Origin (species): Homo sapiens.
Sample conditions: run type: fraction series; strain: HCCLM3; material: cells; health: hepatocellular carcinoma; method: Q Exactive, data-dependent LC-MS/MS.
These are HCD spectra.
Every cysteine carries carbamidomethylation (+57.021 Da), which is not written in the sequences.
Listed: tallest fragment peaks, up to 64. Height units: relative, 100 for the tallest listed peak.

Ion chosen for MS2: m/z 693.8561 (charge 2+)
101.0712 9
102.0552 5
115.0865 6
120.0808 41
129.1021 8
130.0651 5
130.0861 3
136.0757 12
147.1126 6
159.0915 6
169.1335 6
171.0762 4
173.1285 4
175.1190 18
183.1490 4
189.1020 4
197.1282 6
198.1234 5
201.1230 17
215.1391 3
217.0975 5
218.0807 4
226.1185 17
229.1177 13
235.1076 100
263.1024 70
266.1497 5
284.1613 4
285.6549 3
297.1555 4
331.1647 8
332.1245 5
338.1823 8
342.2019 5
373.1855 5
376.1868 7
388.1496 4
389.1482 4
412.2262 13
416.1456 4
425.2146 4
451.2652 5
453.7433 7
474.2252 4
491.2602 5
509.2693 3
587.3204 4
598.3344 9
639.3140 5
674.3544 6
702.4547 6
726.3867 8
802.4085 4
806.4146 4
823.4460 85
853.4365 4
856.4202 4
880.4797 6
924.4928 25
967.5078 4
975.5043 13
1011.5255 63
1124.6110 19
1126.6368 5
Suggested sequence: N(deam)FLSTPQFLYR (prob. 99%)
Modifications: deamidation on N1 | Calculated monoisotopic mass: 1385.6980 Da | Error: -0.2 ppm | Share of listed intensity explained: 72% | Species: Homo sapiens | Precursor neutral mass: 1385.698 Da
Peak identities: 175.12 is y1, 338.18 is y2, 451.27 is y3, 598.33 is y4, 726.39 is y5, 823.45 is y6, 412.23 is y6^2+, 924.49 is y7, 1011.53 is y8, 1124.61 is y9, 263.10 is b2, 376.19 is b3, 806.41 is y6-17, 453.74 is y7-18^2+, 235.11 is a2, 173.13 is LS-28 internal, 198.12 is PQ-28 internal, 201.12 is LS internal, 226.12 is PQ internal, 373.19 is PQF internal, 101.07 is Q immonium, 120.08 is F immonium, 136.08 is Y immonium